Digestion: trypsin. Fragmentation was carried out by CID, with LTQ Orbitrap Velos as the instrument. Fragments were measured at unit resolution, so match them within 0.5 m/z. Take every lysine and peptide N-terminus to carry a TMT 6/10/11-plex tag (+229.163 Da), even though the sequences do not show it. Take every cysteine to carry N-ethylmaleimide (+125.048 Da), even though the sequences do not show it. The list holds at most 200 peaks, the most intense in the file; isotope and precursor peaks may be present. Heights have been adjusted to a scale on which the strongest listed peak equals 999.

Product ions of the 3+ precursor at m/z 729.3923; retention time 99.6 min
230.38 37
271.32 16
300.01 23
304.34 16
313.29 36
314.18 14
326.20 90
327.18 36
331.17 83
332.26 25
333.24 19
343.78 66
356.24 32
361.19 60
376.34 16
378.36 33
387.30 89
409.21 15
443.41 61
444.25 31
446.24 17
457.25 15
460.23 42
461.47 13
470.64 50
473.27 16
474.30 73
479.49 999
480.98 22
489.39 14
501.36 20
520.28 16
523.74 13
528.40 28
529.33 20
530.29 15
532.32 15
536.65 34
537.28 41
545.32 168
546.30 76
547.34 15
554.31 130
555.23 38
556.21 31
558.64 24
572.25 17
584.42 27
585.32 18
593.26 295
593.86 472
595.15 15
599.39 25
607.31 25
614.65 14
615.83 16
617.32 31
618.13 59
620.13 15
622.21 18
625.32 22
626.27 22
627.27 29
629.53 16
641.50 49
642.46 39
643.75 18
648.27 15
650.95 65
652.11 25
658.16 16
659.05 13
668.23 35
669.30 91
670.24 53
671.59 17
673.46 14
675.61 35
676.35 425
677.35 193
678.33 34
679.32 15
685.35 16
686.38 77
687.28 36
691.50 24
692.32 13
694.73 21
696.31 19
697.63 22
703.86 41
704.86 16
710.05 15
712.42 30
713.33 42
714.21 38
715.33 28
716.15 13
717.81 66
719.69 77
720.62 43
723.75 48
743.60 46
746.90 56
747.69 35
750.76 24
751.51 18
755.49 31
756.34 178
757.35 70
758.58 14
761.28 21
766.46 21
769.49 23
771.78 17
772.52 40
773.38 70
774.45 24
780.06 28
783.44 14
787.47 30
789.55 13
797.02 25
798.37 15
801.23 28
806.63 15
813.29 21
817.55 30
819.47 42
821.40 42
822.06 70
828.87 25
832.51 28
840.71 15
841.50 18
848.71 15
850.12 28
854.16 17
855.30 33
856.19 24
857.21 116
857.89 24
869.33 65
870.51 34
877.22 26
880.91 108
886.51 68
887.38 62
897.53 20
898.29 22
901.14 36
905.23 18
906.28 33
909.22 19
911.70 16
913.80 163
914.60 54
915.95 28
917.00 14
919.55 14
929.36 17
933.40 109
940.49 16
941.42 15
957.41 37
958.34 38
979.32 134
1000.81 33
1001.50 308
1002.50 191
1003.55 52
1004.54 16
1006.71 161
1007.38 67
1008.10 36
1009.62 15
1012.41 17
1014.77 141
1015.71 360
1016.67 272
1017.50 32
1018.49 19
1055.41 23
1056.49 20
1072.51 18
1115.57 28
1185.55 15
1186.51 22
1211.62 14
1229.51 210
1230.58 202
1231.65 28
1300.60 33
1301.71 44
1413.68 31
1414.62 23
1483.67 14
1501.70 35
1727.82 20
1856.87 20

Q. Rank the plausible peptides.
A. MLAMPLDLDALSPEERR (prob. 99%)

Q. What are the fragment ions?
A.
331.17: y(2)+
361.19: b(1)+
387.30: y(6)++ or b(5)++
460.23: y(3)+
474.30: b(2)+
479.49: y(8)++
545.32: b(3)+
546.30: b(3)+ iso1
593.26: y(10)++
669.30: y(5)-NH3+
676.35: b(4)+
677.35: b(4)+ iso1
686.38: y(5)+
687.28: y(5)+ iso1
756.34: y(6)-NH3+ or y(13)++
821.40: y(14)++
857.21: y(15)++
913.80: y(16)++
957.41: y(8)+
1001.50: b(7)+
1002.50: b(7)+ iso1
1006.71: b(16)++
1229.51: b(9)+
1230.58: b(9)+ iso1

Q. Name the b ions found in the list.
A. b1, b2, b3, b4, b7, b9 and b16.

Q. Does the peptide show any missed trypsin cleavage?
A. Yes: after R16 (1 in all).